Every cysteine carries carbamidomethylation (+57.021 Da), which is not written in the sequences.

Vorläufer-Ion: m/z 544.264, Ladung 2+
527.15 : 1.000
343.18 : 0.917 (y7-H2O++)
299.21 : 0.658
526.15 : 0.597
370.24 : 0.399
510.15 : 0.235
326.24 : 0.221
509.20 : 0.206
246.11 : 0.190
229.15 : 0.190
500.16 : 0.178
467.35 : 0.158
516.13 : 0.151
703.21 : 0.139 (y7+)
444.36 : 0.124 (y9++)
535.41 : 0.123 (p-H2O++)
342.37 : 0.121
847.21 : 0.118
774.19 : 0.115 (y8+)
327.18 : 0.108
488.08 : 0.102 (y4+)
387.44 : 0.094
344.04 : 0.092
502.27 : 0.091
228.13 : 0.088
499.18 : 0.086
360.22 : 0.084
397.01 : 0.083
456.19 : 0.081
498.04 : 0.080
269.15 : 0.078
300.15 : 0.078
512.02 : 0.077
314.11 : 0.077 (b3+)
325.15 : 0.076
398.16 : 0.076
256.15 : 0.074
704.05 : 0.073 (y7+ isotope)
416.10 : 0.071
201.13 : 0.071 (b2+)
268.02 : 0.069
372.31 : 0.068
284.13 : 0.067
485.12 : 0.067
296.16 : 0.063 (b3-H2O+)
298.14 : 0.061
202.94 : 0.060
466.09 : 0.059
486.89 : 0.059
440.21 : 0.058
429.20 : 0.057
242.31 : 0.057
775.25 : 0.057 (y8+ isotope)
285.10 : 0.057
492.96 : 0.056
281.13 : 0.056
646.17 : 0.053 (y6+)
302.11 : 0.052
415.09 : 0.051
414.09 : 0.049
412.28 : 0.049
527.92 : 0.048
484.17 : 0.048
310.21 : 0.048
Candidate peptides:
- EALAGSAGHM[Oxidation]K | 95%
Chemical formula: C44H74N14O16S | Monoisotopic mass: 1086.5128 Da | Intensity explained: 21% | Bonds covered: 5 of 10 | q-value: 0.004 | From protein: Putative ribosomal RNA large subunit methyltransferase YwbD (ywbD, P39587) | Location: 24-34 | Measured neutral mass: 1086.513 Da | Stretches of unproven order: E1-A2, S6-A7, G8-K11

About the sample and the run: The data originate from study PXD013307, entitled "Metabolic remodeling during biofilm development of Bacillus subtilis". The biological source of the sample is Bacillus subtilis subsp. subtilis NCIB 3610 = ATCC 6051 = DSM 10. The sample: strain: NCIB 3610; material: pellicle biofilm cells; time: 28 h. Protein digestion was performed with trypsin. The spectra were recorded with HCD fragmentation. Low-resolution MS/MS; allow 0.5 m/z on fragment masses.